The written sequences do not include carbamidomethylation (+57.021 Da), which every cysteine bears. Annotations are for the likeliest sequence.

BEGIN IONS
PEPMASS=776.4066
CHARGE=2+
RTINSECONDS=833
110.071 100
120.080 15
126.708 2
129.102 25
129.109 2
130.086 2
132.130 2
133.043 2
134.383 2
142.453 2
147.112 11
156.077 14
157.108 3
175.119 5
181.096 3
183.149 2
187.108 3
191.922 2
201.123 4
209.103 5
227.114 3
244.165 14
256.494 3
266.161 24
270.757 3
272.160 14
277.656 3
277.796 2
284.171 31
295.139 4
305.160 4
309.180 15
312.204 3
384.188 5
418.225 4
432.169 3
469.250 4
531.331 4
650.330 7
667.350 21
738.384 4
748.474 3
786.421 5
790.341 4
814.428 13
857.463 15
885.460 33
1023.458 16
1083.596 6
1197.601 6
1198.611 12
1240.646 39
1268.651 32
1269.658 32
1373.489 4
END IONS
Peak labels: 147.11 -> y1 | 284.17 -> y2 | 469.25 -> y4 | 738.38 -> y7 | 667.35 -> b5 | 814.43 -> b6 | 885.46 -> b7 | 1197.60 -> b10 | 1268.65 -> b11 | 129.10 -> y1-H2O | 130.09 -> y1-NH3 | 266.16 -> y2-H2O | 227.11 -> b2-NH3 | 650.33 -> b5-NH3 | 129.11 -> a1 | 786.42 -> a6 | 857.46 -> a7 | 1240.65 -> a11 | 201.12 -> int(SI) | 209.10 -> int(AH) | 384.19 -> int(APTN) | 110.07 -> Imm-H | 120.08 -> Imm-F | 1269.66 -> b11 isotope
Proposed sequence: RSIFYFAPTNAHK (99%)
Modifications: none | Chemical formula: C73H106N20O18 | Calculated monoisotopic mass: 1550.7994 Da | Precursor mass error: -0.5 ppm | Explained intensity: 73% | Backbone bonds with an ion: 7 of 12 | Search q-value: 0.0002 | Observed mass: 1550.799 Da

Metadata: Sample conditions: organism: Helicobacter pylori. Proteolysis: trypsin.